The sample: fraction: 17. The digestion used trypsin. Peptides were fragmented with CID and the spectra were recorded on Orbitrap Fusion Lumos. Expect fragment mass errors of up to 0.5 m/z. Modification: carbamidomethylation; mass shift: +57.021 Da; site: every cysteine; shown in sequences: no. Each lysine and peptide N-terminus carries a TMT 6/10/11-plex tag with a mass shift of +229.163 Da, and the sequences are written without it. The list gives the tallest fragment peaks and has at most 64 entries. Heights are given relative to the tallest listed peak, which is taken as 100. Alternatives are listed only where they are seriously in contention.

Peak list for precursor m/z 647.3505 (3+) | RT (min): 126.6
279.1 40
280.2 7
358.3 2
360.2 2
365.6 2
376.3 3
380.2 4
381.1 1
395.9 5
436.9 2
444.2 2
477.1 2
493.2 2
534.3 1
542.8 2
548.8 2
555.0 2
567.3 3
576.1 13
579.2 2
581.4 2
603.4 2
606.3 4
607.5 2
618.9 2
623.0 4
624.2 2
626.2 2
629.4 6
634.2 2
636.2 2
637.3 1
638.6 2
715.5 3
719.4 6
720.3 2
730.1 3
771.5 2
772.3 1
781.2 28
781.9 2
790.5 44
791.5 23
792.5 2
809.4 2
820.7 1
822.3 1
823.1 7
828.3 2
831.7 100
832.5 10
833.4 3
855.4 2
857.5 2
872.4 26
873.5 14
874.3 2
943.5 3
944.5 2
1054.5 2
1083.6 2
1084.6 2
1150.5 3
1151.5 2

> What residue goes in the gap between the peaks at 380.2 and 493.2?
The two peaks differ by 113.0; this matches leucine or isoleucine (L/I), residue mass 113.1.

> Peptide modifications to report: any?
No, there is none to report.

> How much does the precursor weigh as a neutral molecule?
It is 1939.030 Da, since (m/z − 1.00728) × 3 gives that value.

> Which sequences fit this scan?
AGTFIAPPVYSNITPY
Confidence in the match: 0.99

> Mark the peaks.
279.1 → y2
380.2 → y3
493.2 → y4
1150.5 → y10
606.3 → b4
719.4 → b5
790.5 → b6
1083.6 → b9
781.2 → b13(2+)
831.7 → b14(2+)
715.5 → b12-H2O(2+)
381.1 → y3 isotope
607.5 → b4 isotope
720.3 → b5 isotope
791.5 → b6 isotope
1151.5 → y10 isotope